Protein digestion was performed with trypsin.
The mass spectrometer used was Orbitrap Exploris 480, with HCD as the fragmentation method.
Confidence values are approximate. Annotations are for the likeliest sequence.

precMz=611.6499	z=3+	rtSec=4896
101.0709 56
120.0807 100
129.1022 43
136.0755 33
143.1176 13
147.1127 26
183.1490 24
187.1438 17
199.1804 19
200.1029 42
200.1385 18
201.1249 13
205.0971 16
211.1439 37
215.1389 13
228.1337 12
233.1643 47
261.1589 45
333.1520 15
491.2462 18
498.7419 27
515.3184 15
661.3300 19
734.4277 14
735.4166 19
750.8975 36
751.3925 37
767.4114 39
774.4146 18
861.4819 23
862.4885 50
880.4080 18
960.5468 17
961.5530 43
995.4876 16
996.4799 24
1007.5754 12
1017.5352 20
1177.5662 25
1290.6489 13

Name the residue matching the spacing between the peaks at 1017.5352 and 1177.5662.
Observed difference: 160.0310. Matching residue: cysteine (C) with carbamidomethylation. Residue mass: 160.0306.

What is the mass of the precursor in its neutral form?
The m/z less the proton mass (1.00728), all multiplied by 3, is 1831.928 Da.

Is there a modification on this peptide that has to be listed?
Yes. Reportable: carbamidomethylation on C7.

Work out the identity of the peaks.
[(120.0807, "F immonium"), (101.0709, "Q immonium"), (129.1022, "y1-H2O"), (751.3925, "y13++ isotope"), (750.8975, "y13++"), (147.1127, "y1"), (1177.5662, "y10"), (1017.5352, "y9"), (661.3300, "y5"), (774.4146, "y6"), (491.2462, "int. LTFE"), (205.0971, "b2"), (333.1520, "b3"), (1290.6489, "y11")]

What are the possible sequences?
{"FGQPLIC(cam)GSVLTFEHK": 0.99}

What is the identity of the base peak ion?
Assignment for m/z 120.0807: F immonium, i.e. the immonium ion of phenylalanine.

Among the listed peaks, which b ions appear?
b2 and b3.